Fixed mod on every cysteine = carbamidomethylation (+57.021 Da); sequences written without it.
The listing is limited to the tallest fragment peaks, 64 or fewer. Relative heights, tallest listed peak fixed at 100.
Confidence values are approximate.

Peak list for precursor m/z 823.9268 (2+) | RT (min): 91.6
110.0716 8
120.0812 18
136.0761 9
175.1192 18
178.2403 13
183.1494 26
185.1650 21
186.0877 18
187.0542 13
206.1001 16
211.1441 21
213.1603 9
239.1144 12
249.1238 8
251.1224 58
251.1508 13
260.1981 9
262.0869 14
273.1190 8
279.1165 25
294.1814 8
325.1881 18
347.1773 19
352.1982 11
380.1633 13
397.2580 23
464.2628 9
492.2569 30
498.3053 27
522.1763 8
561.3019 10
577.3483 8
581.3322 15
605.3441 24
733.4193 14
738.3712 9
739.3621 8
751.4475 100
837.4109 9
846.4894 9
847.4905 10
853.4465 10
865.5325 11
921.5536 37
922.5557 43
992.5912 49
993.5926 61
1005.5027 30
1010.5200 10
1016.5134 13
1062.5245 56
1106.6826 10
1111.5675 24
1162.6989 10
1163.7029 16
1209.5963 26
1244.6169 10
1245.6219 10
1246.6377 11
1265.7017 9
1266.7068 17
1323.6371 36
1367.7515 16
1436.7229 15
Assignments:
175.1192 y1
561.3019 y5
837.4109 y7
1005.5027 y9
1062.5245 y10
1209.5963 y11
1323.6371 y12
1436.7229 y13
211.1441 b2
183.1494 a2
325.1881 int. PIN
120.0812 F immonium
What it could be:
1. LPINFGPAFEGESIR (confidence 99%)
Chemical formula: C76H115N19O22
Matched intensity: 23%
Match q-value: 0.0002
Measured neutral mass: 1645.839 Da
Peptide ends: one end was not made by the enzyme

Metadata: The sample was sourced from Moorella thermoacetica ATCC 39073. The sample: strain: ATCC 39073. The digestion used trypsin. Peptides were fragmented with HCD and the spectra were recorded on Orbitrap Fusion Lumos.